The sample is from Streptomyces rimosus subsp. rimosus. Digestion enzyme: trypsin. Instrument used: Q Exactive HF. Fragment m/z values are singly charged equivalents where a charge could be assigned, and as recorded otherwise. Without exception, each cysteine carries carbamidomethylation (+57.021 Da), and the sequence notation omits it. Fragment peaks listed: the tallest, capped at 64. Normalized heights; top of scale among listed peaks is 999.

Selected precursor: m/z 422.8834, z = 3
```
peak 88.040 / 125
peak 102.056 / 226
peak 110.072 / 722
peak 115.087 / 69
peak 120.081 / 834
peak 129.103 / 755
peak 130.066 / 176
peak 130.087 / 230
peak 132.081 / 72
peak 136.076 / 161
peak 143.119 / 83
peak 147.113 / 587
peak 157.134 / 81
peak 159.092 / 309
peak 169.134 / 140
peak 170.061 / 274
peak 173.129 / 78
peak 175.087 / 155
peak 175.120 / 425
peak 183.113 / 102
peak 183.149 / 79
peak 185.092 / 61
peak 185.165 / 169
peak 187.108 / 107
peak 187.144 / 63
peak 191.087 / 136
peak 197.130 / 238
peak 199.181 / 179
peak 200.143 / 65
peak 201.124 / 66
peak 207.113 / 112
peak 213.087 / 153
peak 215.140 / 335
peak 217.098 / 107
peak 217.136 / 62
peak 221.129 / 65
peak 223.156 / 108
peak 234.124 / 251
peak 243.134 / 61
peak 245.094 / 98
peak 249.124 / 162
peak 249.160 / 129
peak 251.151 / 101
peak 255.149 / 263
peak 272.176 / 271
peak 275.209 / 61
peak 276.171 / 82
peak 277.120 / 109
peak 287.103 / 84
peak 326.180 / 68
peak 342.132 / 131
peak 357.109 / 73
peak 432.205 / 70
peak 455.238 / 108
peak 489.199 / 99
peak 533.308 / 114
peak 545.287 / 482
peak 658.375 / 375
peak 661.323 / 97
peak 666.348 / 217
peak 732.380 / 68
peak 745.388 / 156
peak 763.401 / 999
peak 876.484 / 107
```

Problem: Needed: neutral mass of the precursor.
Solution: (m/z − 1.00728) × 3 = 1265.628 Da.

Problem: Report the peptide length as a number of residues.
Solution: 10 residues.

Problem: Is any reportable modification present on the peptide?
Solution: No, nothing to report.

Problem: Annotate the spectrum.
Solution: y(1) +K (147.113), y(2) +K (275.209), y(5) +DEF (666.348), y(6) +P (763.401), y(7) +L (876.484), y(1)-H2O (129.103), y(1)-NH3 (130.087), y(4)-H2O (533.308), y(6)-H2O (745.388), b(2)-NH3 (245.094), a(2) (234.124), internal PDE (342.132), internal PDEF (489.199), D immonium (88.040), E immonium (102.056), F immonium (120.081)

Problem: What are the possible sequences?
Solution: NFELPDEFKK (secure, 99%)

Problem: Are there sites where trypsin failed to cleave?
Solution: Missed cleavage count: 1; located after K9.